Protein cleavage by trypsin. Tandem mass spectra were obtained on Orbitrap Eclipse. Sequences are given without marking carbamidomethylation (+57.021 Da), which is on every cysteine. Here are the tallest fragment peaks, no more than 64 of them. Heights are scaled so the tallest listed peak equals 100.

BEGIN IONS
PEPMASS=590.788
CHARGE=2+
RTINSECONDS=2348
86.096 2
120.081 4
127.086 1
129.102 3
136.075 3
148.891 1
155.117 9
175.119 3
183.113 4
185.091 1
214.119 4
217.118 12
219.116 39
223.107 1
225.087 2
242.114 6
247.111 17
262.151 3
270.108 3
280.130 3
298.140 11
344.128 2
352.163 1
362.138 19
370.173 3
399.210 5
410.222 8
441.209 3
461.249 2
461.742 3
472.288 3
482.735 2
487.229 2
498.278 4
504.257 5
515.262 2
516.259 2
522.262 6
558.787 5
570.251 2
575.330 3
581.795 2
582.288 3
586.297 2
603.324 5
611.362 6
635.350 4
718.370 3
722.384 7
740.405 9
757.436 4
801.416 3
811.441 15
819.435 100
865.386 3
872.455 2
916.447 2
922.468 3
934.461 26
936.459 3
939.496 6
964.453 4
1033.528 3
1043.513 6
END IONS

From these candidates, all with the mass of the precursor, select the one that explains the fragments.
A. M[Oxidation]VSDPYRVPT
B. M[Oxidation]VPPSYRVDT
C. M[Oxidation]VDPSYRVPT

The answer is C, M[Oxidation]VDPSYRVPT. b and y ion matches: 9 for A, 4 for B and 13 for C.

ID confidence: almost certain, 99%
Fragment assignments:
- immonium Y, 136.08
- b2-64, 183.11
- internal PS, 185.09
- y2, 217.12
- a2, 219.12
- b2, 247.11
- b3-64, 298.14
- b3-18, 344.13
- b3, 362.14
- y7^2, 410.22
- y4, 472.29
- b8^2, 482.74
- internal PSYR, 504.26
- prec-64^2, 558.79
- internal PSYRV, 603.32
- y5, 635.35
- y6, 722.38
- y7, 819.44
- b7, 865.39
- y8-18, 916.45
- y8, 934.46
- a8, 936.46
- b8, 964.45
- y9, 1033.53